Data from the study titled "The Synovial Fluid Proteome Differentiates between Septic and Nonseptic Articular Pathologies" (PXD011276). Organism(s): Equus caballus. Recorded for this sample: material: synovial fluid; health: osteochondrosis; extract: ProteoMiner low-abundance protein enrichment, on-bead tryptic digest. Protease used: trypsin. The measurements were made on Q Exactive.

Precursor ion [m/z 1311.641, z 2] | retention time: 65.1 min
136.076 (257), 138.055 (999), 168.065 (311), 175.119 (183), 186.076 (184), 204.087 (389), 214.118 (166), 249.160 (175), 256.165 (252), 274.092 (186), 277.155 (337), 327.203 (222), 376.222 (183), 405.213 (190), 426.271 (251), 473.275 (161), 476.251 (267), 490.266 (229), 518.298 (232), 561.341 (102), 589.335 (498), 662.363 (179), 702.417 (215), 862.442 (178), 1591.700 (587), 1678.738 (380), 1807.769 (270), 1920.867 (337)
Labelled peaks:
175.119,y1 +R
662.363,y5
862.442,y7 +AE
1591.700,y14
1678.738,y15 +S
1807.769,y16 +E
1920.867,y17 +I
277.155,b2 +LY
376.222,b3 +V
518.298,b5 +AA
589.335,b6 +A
702.417,b7 +I
249.160,a2
561.341,a6
214.118,int. AAA
256.165,int. AAI
327.203,int. AAAI
405.213,int. YVAA
136.076,Y immonium
Candidate: LYVAAAIIESPGGEMEEAELTSWR (prob. 0.90)
Mods: none
Elemental formula: C116H180N28O39S
Monoisotopic mass: 2621.2683 Da
Matched intensity: 62%
Protein match: C4a anaphylatoxin (LOC100059239, A0A9L0R7H5)
Position in protein: 338-361
Measured neutral mass: 2621.267 Da
Order not fixed by the main ion series: L1-Y2, P11-E17, A18-E19, L20-W23